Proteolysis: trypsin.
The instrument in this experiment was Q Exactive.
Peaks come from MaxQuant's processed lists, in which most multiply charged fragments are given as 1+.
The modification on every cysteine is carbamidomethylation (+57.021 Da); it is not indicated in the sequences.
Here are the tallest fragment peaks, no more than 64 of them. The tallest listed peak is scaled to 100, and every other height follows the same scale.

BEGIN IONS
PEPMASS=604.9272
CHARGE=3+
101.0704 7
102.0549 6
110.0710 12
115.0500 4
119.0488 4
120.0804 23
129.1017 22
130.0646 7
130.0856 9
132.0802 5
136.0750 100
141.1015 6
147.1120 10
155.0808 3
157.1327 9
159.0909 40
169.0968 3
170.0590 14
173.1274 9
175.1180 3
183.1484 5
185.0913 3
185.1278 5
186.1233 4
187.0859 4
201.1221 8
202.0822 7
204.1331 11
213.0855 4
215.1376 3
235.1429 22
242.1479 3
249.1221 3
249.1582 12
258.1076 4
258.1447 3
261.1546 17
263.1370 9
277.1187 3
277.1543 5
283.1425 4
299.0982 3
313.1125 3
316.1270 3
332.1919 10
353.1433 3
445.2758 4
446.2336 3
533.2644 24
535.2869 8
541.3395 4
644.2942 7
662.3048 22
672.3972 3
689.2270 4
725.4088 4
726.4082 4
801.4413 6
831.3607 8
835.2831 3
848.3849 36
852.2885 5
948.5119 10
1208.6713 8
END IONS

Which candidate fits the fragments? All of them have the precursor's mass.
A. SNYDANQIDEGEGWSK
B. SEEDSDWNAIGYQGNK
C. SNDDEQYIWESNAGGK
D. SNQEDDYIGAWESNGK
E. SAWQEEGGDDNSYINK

Final answer: C, SNDDEQYIWESNAGGK. Totals of matched b and y ions: 2 for A, 3 for B, 11 for C, 6 for D and 2 for E.

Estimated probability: 0.99
What each peak is: {"imm(Q)": 101.07, "imm(E)": 102.05, "int(GG)": 115.05, "y1-H2O": 129.10, "y1-NH3": 130.09, "imm(Y)": 136.08, "y1": 147.11, "imm(W)": 159.09, "y2-H2O": 186.12, "b2": 202.08, "y2": 204.13, "int(YI-CO)": 249.16, "int(EQ)": 258.11, "y3": 261.15, "int(YI)": 277.15, "b3-H2O": 299.10, "int(WE)": 316.13, "y4": 332.19, "y5": 446.23, "y6": 533.26, "y7-H2O": 644.29, "y7": 662.30, "b6": 689.23, "y8-NH3": 831.36, "y8": 848.38, "b7": 852.29}